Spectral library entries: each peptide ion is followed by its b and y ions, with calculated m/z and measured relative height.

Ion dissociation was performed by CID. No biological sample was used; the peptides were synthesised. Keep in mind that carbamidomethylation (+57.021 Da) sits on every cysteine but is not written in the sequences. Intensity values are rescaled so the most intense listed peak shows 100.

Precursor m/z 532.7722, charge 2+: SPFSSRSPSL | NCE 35
440.730 / 100 [y8++], 733.384 / 100 [y7+], 489.256 / 82 [y9++], 646.352 / 82 [y6+], 880.452 / 52 [y8+]
467.225 / 45 [b9++], 332.160 / 27 [b3+], 749.358 / 24 [b7+], 419.193 / 22 [b4+], 559.320 / 22 [y5+]
316.187 / 16 [y3+], 185.092 / 15 [b2+], 662.326 / 15 [b6+], 403.219 / 12 [y4+], 423.709 / 12 [b8++]
506.225 / 10 [b5+], 375.182 / 8 [b7++], 933.442 / 8 [b9+], 219.134 / 4 [y2+], 367.196 / 3 [y7++]
846.410 / 1 [b8+]

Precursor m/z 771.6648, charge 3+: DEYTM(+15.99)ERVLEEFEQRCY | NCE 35
986.441 / 100 [b15++], 1066.457 / 87 [b16++], 706.306 / 43 [b11++], 1034.959 / 34 [y15++], 844.361 / 33 [b13++]
626.271 / 27 [y4+], 755.314 / 26 [y5+], 908.391 / 23 [b14++], 498.213 / 20 [y3+], 902.383 / 19 [y6+]
953.427 / 19 [y14++], 641.785 / 18 [b10++], 779.840 / 14 [b12++], 342.112 / 11 [y2+], 577.263 / 10 [b9++]
1031.425 / 10 [y7+], 1040.435 / 9 [b8+], 1153.519 / 8 [b9+], 1160.468 / 8 [y8+], 829.386 / 6 [y12++]
637.280 / 5 [y9++], 1282.562 / 5 [b10+], 1411.605 / 4 [b11+], 245.077 / 3 [b2+], 451.695 / 3 [y6++]
516.216 / 3 [y7++], 520.721 / 3 [b8++], 580.737 / 3 [y8++], 656.223 / 3 [b5+], 941.367 / 3 [b7+]
408.140 / 2 [b3+], 471.187 / 2 [b7++], 509.188 / 2 [b4+], 785.266 / 2 [b6+], 1273.552 / 1 [y9+]

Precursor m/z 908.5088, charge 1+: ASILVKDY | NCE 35
727.435 / 100 [b7+], 425.203 / 50 [y3+], 484.313 / 35 [b5+], 524.271 / 26 [y4+], 385.245 / 25 [b4+]
637.356 / 16 [y5+], 612.408 / 9 [b6+], 272.160 / 7 [b3+], 750.440 / 7 [y6+], 297.108 / 2 [y2+]
837.472 / 2 [y7+]

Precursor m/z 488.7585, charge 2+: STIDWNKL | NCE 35
788.430 / 100 [y6+], 675.346 / 99 [y5+], 845.415 / 74 [b7+], 423.211 / 56 [b7++], 189.087 / 46 [b2+]
560.319 / 44 [y4+], 417.198 / 40 [b4+], 394.719 / 38 [y6++], 374.240 / 20 [y3+], 717.320 / 18 [b6+]
603.277 / 17 [b5+], 445.243 / 15 [y7++], 260.197 / 10 [y2+], 302.171 / 10 [b3+], 338.177 / 4 [y5++]
280.663 / 1 [y4++], 889.478 / 1 [y7+]

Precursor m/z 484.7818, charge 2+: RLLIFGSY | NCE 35
787.482 / 100 [b7+], 496.361 / 96 [b4+], 473.203 / 69 [y4+], 182.081 / 57 [y1+], 643.429 / 57 [b5+]
326.135 / 31 [y3+], 700.450 / 27 [b6+], 394.245 / 22 [b7++], 269.113 / 20 [y2+], 383.277 / 15 [b3+]
586.287 / 13 [y5+], 270.192 / 5 [b2+], 699.371 / 3 [y6+]

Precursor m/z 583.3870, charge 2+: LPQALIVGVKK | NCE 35
526.845 / 100 [y10++], 827.571 / 20 [y8+], 955.630 / 18 [y9+], 530.366 / 15 [y5+], 643.450 / 14 [y6+]
756.534 / 14 [y7+], 431.298 / 11 [y4+], 891.566 / 11 [b9+], 636.408 / 10 [b6+], 523.324 / 9 [b5+]
478.319 / 8 [y9++], 735.476 / 8 [b7+], 410.240 / 6 [b4+], 275.208 / 4 [y2+], 792.498 / 4 [b8+]
1019.661 / 4 [b10+], 211.144 / 3 [b2+], 339.203 / 3 [b3+], 374.276 / 2 [y3+], 510.334 / 2 [b10++]
1052.683 / 1 [y10+]

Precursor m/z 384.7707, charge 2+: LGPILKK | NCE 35
299.718 / 100 [y5++], 598.429 / 31 [y5+], 655.450 / 21 [y6+], 328.229 / 19 [y6++], 171.113 / 11 [b2+]
494.334 / 9 [b5+], 147.113 / 7 [y1+], 622.429 / 6 [b6+], 501.376 / 4 [y4+], 275.208 / 3 [y2+]
268.166 / 2 [b3+], 388.292 / 2 [y3+]

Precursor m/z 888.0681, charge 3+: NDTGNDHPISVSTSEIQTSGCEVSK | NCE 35
834.379 / 100 [b16++], 1215.030 / 80 [b23++], 867.388 / 76 [y8+], 766.340 / 73 [y7+], 777.837 / 71 [b15++]
679.308 / 65 [y6+], 948.932 / 60 [b18++], 995.446 / 56 [y9+], 992.448 / 38 [b19++], 1108.530 / 27 [y10+]
1166.540 / 27 [y22++], 806.380 / 22 [y15++], 622.286 / 16 [y5+], 849.896 / 15 [y16++], 1150.512 / 13 [b11+]
1217.064 / 13 [y23++], 756.846 / 11 [y14++], 851.328 / 11 [b8+], 964.412 / 11 [b9+], 462.256 / 9 [y4+]
754.275 / 9 [b7+], 1237.573 / 9 [y11+], 333.213 / 7 [y3+], 498.227 / 7 [y9++], 713.316 / 7 [b14++]
898.408 / 7 [b17++], 1020.959 / 7 [b20++], 1051.444 / 7 [b10+], 1100.974 / 7 [b21++], 1165.495 / 7 [b22++]
1324.605 / 7 [y12+], 1554.667 / 7 [b15+], 482.710 / 5 [b9++], 554.769 / 5 [y10++], 619.276 / 5 [b12++]
669.800 / 5 [b13++], 954.965 / 5 [y18++], 1023.494 / 5 [y19++], 1338.592 / 5 [b13+], 383.674 / 4 [y7++]
388.146 / 4 [b4+], 426.168 / 4 [b8++], 526.226 / 4 [b10++], 575.760 / 4 [b11++], 617.216 / 4 [b6+]
662.806 / 4 [y12++], 906.438 / 4 [y17++], 1274.577 / 4 [y24++], 1425.624 / 4 [b14+], 1667.751 / 4 [b16+]
377.641 / 2 [b7++], 1512.685 / 2 [y14+]

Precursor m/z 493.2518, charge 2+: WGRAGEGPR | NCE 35
657.310 / 100 [b6+], 329.193 / 91 [y3+], 586.294 / 40 [y6+], 471.246 / 25 [b4+], 400.209 / 20 [b3+]
175.119 / 18 [y1+], 714.332 / 17 [b7+], 515.257 / 15 [y5+], 811.385 / 13 [b8+], 528.268 / 10 [b5+]
458.236 / 8 [y4+], 371.701 / 6 [y7++], 272.172 / 5 [y2+], 357.670 / 5 [b7++], 406.196 / 4 [b8++]
293.651 / 3 [y6++], 244.108 / 2 [b2+], 258.132 / 2 [y5++], 742.395 / 1 [y7+]

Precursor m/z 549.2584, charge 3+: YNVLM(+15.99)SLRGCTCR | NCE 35
635.297 / 100 [y10++], 684.831 / 79 [y11++], 578.755 / 32 [y9++], 278.114 / 26 [b2+], 741.852 / 26 [y12++]
505.237 / 11 [y8++], 377.182 / 10 [b3+], 653.249 / 10 [y5+], 405.179 / 5 [y6++], 461.721 / 4 [y7++]
497.263 / 4 [b8++], 490.266 / 2 [b4+], 637.301 / 2 [b5+], 724.333 / 1 [b6+]

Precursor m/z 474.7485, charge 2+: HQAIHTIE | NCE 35
401.222 / 100 [b7++], 344.680 / 86 [b6++], 587.305 / 29 [b5+], 688.353 / 22 [b6+], 683.372 / 20 [y6+]
261.145 / 15 [y2+], 450.246 / 15 [b4+], 266.125 / 13 [b2+], 811.431 / 13 [y7+], 499.251 / 12 [y4+]
294.156 / 9 [b5++], 362.192 / 9 [y3+], 337.162 / 4 [b3+], 801.437 / 4 [b7+], 406.219 / 3 [y7++]
148.060 / 2 [y1+], 250.129 / 1 [y4++], 612.335 / 1 [y5+]

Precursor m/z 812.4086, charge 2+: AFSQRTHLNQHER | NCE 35
1034.513 / 100 [y8+], 1449.698 / 97 [b12+], 1183.597 / 45 [b10+], 590.305 / 41 [b5+], 725.353 / 41 [b12++]
796.406 / 41 [y6+], 933.465 / 41 [y7+], 1055.538 / 38 [b9+], 683.322 / 31 [y5+], 828.411 / 31 [b7+]
1320.656 / 31 [b11+], 941.495 / 28 [b8+], 703.356 / 24 [y11++], 441.220 / 21 [y3+], 569.279 / 17 [y4+]
659.840 / 14 [y10++], 691.352 / 14 [b6+], 304.162 / 10 [y2+], 660.831 / 10 [b11++], 471.251 / 7 [b8++]
592.302 / 7 [b10++], 1405.704 / 3 [y11+]

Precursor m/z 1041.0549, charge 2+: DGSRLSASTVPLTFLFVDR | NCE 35
983.541 / 100 [y18++], 974.490 / 10 [b10+], 1107.620 / 9 [y9+], 1906.991 / 8 [b18+], 1791.964 / 5 [b17+]
1010.567 / 4 [y8+], 1394.768 / 4 [y12+], 897.483 / 3 [y7+], 955.031 / 3 [y17++], 1552.837 / 3 [y14+]
1665.921 / 3 [y15+], 875.422 / 2 [b9+], 911.515 / 2 [y16++], 1206.688 / 2 [y10+], 1307.736 / 2 [y11+]
1432.743 / 2 [b14+], 1465.805 / 2 [y13+], 896.486 / 1 [b17++], 1184.627 / 1 [b12+]

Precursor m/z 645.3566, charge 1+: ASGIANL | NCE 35
400.219 / 100 [b5+], 514.262 / 75 [b6+], 329.182 / 40 [b4+], 317.182 / 32 [y3+], 487.287 / 25 [y5+]
246.145 / 7 [y2+], 430.266 / 7 [y4+], 574.320 / 7 [y6+], 216.098 / 2 [b3+]